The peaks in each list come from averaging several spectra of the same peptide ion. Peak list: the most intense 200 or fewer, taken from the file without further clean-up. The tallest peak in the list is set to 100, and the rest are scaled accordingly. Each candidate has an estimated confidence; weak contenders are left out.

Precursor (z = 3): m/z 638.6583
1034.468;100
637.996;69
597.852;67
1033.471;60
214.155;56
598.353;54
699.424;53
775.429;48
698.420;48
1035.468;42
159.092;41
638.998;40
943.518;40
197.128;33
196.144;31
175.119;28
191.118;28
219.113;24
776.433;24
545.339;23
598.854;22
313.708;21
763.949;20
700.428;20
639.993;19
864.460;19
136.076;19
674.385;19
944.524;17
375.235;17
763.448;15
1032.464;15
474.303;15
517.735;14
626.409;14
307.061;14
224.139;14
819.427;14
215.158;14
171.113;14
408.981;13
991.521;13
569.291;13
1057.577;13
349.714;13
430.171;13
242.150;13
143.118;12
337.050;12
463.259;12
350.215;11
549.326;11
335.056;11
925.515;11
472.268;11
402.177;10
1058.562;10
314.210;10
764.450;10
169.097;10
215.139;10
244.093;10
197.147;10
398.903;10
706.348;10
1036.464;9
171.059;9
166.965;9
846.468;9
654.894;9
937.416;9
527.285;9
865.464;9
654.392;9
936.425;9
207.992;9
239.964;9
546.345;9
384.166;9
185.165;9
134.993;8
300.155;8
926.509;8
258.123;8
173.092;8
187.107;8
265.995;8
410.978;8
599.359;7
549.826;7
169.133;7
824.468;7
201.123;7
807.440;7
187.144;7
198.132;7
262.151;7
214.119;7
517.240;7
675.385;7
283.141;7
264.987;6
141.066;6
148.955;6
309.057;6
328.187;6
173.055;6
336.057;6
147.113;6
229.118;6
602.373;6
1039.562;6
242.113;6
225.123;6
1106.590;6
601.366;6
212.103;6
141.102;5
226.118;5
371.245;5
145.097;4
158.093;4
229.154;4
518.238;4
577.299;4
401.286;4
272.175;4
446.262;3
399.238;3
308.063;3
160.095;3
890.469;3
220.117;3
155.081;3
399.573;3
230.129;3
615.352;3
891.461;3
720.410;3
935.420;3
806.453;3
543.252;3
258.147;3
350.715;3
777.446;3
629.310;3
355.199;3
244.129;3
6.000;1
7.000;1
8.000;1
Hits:
1. GDAWIDVVN[Deamidated]PATEAVISR	0.99
Modified residues: deamidation on N9
Molecular formula: C84H132N22O29
Share of listed intensity explained: 22%
Species: Escherichia coli
Residues the ladder does not order: G1-D2, D6-V8
Fragment assignments: 158.093 -> y1-NH3+, 159.092 -> imm W, 160.095 -> imm W M+1, 173.055 -> b2+, 175.119 -> y1+, 244.093 -> b3+, 262.151 -> y2+, 300.155 -> internal EAV, 328.187 -> internal IDV, 375.235 -> y3+, 402.177 -> a4+, 430.171 -> b4+, 463.259 -> y9-H2O++, 472.268 -> y9++, 474.303 -> y4+, 543.252 -> b5+, 545.339 -> y5+, 546.345 -> y5+ M+1, 569.291 -> internal PATEAV, 674.385 -> y6+, 675.385 -> y6+ M+1, 775.429 -> y7+, 776.433 -> y7+ M+1, 777.446 -> y7+ M+2, 846.468 -> y8+, 925.515 -> y9-H2O+, 926.509 -> y9-H2O+ M+1, 943.518 -> y9+, 944.524 -> y9+ M+1, 1058.562 -> y10+

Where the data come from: The sample analysed here came from Escherichia coli. Fragmentation method: HCD.